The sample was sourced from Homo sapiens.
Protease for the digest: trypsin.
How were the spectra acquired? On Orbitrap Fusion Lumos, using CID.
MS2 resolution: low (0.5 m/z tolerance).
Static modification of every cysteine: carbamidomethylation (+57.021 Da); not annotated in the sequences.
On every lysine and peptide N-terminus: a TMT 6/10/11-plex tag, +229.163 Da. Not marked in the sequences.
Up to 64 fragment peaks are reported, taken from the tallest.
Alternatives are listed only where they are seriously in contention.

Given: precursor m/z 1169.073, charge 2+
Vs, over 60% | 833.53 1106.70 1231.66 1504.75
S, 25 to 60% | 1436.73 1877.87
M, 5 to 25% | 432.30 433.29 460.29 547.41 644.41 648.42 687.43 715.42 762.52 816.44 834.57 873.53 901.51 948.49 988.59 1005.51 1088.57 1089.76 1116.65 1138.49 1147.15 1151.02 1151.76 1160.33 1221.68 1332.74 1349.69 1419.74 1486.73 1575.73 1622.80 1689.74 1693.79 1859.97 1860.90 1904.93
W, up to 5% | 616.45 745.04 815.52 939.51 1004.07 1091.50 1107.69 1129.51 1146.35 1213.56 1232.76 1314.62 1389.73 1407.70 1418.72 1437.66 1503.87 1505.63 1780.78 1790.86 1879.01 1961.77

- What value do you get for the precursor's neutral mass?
  2336.131 Da, the result of (m/z minus 1.00728) times 2.

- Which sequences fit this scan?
  TEPSAWSQDTGDANTNGK, 99%

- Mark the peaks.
  433.29  y2 +GK
547.41  y3 +N
648.42  y4 +T
762.52  y5 +N
833.53  y6 +A
948.49  y7 +D
1005.51  y8 +G
1106.70  y9 +T
1221.68  y10 +D
1349.69  y11 +Q
1436.73  y12 +S
1622.80  y13 +W
1693.79  y14 +A
1780.78  y15 +S
1877.87  y16 +P
939.51  y16²⁺
1004.07  y17²⁺ +E
460.29  b2 +TE
644.41  b4 +PS
715.42  b5 +A
901.51  b6 +W
988.59  b7 +S
1116.65  b8 +Q
1231.66  b9 +D
1332.74  b10 +T
1389.73  b11 +G
1504.75  b12 +D
1575.73  b13 +A
1689.74  b14 +N
1790.86  b15 +T
1904.93  b16 +N
1961.77  b17 +G
815.52  y6-H2O
816.44  y6-NH3
1418.72  y12-H2O
1419.74  y12-NH3
1859.97  y16-H2O
1213.56  b9-H2O
1314.62  b10-H2O
1486.73  b12-H2O
432.30  a2
616.45  a4
687.43  a5
873.53  a6
1088.57  a8 or y9-H2O
1160.33  prec-H2O²⁺
834.57  y6 13C
1107.69  y9 13C
1232.76  b9 13C
1437.66  y12 13C
1505.63  b12 13C
1879.01  y16 13C

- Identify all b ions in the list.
  b2, b4, b5, b6, b7, b8, b9, b10, b11, b12, b13, b14, b15, b16 and b17.

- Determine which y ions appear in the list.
  y2, y3, y4, y5, y6, y7, y8, y9, y10, y11, y12, y13, y14, y15, y16 and y17.

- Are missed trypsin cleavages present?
  Missed cleavages: none.